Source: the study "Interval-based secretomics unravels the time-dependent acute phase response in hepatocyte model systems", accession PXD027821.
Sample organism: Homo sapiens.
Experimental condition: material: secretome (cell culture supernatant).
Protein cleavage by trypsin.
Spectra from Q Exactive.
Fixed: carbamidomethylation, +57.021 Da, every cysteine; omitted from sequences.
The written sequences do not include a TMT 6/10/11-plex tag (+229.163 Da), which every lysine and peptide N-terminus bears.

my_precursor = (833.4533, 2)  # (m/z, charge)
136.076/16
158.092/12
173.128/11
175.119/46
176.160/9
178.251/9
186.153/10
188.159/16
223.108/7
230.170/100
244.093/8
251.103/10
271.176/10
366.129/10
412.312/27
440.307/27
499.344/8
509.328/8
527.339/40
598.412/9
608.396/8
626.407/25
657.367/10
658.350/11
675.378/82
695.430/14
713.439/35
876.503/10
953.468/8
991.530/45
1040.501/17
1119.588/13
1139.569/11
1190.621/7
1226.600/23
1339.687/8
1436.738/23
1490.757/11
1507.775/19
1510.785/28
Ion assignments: 136.076 -> imm. Y, 158.092 -> y1-17, 175.119 -> y1, 223.108 -> internal SY-28, 230.170 -> cleaved tag, 244.093 -> internal DQ, 251.103 -> internal SY, 271.176 -> y2-17, 366.129 -> internal SYD, 412.312 -> a2, 440.307 -> b2, 499.344 -> a3, 509.328 -> b3-18, 527.339 -> b3, 598.412 -> a4, 608.396 -> b4-18, 626.407 -> b4, 657.367 -> y6-18, 658.350 -> y6-17, 675.378 -> y6, 695.430 -> b5-18, 713.439 -> b5, 876.503 -> b6, 953.468 -> y8, 991.530 -> b7, 1040.501 -> y9, 1119.588 -> b8, 1139.569 -> y10, 1190.621 -> b9, 1226.600 -> y11, 1339.687 -> y12
Likeliest peptide: PLSVSYDQATSLR
ID confidence: almost certain, 99%
Elemental formula: C70[13C]4H121N18[15N]O24; Calculated monoisotopic mass: 1664.8936 Da; Error: -1.0 ppm; Share of listed intensity explained: 83%; Backbone bonds with an ion: 10 of 12; Measured neutral mass: 1664.892 Da; Order taken from the database: T10-L12